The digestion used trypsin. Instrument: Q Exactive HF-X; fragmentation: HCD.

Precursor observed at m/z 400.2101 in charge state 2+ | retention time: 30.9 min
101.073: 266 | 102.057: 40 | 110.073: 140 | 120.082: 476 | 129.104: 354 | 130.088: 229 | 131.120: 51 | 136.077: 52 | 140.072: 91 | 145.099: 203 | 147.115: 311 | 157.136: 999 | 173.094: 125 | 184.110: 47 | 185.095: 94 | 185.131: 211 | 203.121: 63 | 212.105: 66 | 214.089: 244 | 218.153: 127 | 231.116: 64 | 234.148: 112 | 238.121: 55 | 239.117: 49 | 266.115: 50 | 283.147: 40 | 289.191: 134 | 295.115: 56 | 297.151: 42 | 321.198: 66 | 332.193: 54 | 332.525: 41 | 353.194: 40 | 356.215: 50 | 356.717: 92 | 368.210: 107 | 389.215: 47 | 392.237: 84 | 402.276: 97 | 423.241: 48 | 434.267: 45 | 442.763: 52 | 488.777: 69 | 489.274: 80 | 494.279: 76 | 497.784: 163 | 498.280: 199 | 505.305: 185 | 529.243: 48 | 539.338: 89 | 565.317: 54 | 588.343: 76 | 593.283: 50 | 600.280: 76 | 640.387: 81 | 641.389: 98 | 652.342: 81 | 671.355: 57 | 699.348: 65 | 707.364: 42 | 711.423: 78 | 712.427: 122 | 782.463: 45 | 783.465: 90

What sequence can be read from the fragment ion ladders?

The 2+ precursor ion, m/z 400.2101, has neutral mass 798.406 Da.

We read the y series from the C-terminus, starting from water plus a proton (19.018):
y1 147.115: +128.097 = K
y2 234.148: +87.033 = S
y4 434.267: +200.119 = a gap consistent with L/I + S, or T + V
y5 505.305: +71.038 = A
y6 652.342: +147.037 = M(+15.99)
Last y ion to MH+: 147.07 = F

Result: FM[Oxidation]A(200.119 Da)SK, incomplete where a mass is shown.

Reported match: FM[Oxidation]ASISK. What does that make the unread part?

Gap 200.119 -> SI (200.116)
Peptide mass: 798.395 Da (calculated).

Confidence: 99%
Ion assignments: 120.082 -> imm(F); 129.104 -> y_1-H2O; 130.088 -> y_1-NH3; 147.115 -> y_1; 231.116 -> b_2-CH4SO; 234.148 -> y_2; 295.115 -> b_2; 368.210 -> precursor-CH4SO(2+); 434.267 -> y_4; 505.305 -> y_5; 588.343 -> y_6-CH4SO; 652.342 -> y_6
Another precursor seems to contribute: ALQTAATHLAAK, charge 3, m/z 399.24; its peaks: 185.131 -> b_2; 218.153 -> y_2; 289.191 -> y_3; 402.276 -> y_4; 539.338 -> y_5; 640.387 -> y_6; 711.423 -> y_7; 782.463 -> y_8